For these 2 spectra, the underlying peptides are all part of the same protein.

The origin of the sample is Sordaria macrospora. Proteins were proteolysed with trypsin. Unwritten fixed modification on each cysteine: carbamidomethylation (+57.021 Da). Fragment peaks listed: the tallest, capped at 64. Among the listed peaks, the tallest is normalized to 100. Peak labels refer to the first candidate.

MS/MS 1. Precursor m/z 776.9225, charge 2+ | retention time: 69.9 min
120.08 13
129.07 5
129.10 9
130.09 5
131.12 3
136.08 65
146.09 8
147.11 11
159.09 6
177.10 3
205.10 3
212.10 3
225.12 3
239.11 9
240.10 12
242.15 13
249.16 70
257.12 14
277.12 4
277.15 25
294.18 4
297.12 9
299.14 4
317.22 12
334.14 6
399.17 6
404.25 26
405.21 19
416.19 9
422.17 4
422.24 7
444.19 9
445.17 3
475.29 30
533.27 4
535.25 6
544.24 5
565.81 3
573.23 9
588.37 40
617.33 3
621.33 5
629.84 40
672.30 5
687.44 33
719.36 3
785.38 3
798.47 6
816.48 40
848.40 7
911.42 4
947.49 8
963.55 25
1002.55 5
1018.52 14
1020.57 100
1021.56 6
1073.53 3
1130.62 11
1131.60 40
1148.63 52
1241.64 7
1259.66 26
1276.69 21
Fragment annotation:
- 147.11: y1 +K
- 317.22: y3 +GL
- 404.25: y4 +S
- 475.29: y5 +A
- 588.37: y6 +L
- 687.44: y7 +V
- 816.48: y8 +E
- 963.55: y9 +F
- 1020.57: y10 +G
- 1148.63: y11 +Q
- 1276.69: y12 +Q
- 277.15: b2 +YL
- 405.21: b3 +Q
- 533.27: b4 +Q
- 129.10: y1-H2O
- 130.09: y1-NH3
- 798.47: y8-H2O
- 1130.62: y11-H2O
- 565.81: y11-H2O++
- 1259.66: y12-NH3
- 629.84: y12-H2O++
- 249.16: a2
- 177.10: int(GF-CO)
- 205.10: int(GF)
- 242.15: int(LQ)
- 257.12: int(QQ)
- 277.12: int(FE)
- 334.14: int(GFE)
- 120.08: imm(F)
- 136.08: imm(Y)
Peptide candidates:
1. YLQQGFEVLASGLK	99%

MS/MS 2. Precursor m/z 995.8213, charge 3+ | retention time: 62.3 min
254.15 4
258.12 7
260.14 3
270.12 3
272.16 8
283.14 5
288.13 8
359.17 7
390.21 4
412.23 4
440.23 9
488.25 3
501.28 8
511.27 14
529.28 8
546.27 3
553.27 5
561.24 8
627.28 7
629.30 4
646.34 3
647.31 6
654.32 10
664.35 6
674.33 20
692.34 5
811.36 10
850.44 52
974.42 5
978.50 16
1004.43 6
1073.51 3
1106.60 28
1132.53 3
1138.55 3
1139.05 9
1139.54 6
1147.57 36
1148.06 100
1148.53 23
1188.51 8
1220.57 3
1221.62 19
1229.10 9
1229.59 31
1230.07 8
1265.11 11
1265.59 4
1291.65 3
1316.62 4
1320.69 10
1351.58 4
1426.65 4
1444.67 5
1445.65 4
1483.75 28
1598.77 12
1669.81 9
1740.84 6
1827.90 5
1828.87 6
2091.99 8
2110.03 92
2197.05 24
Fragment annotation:
- 390.21: y3 +QSR
- 553.27: y4 +Y
- 654.32: y5 +T
- 850.44: y7 +PV
- 978.50: y8 +Q
- 1106.60: y9 +K
- 1221.62: y10 +D
- 1320.69: y11 +V
- 1483.75: y12 +Y
- 1598.77: y13 +D
- 1669.81: y14 +A
- 1740.84: y15 +A
- 1827.90: y16 +S
- 2110.03: y19 +PGQ
- 2197.05: y20 +S
- 1147.57: y21++ +P
- 1229.10: y22++ +Y
- 272.16: b3 +GLT
- 529.28: b5 +WA
- 692.34: b6 +Y
- 1316.62: b13
- 2091.99: y19-H2O
- 1138.55: y21-H2O++
- 1139.05: y21-NH3++
- 1220.57: y22-NH3++
- 254.15: b3-H2O
- 440.23: b4-H2O
- 511.27: b5-H2O
- 674.33: b6-H2O
- 501.28: a5
- 664.35: a6
- 258.12: int(WA)
- 260.14: int(TW-CO)
- 270.12: int(TW-H2O)
- 283.14: int(PGQ)
- 288.13: int(TW)
- 359.17: int(TWA)
Peptide candidates:
1. GLTWAYPSPGQSAADYVDKQPVTYQSR	99%

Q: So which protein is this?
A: CBM1 domain-containing protein (SMACR_02223, A0A8S8ZSY3).

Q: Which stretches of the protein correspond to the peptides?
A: YLQQGFEVLASGLK (392-405), GLTWAYPSPGQSAADYVDKQPVTYQSR (692-718).

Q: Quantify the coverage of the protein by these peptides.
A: Coverage 5% (41/829 residues).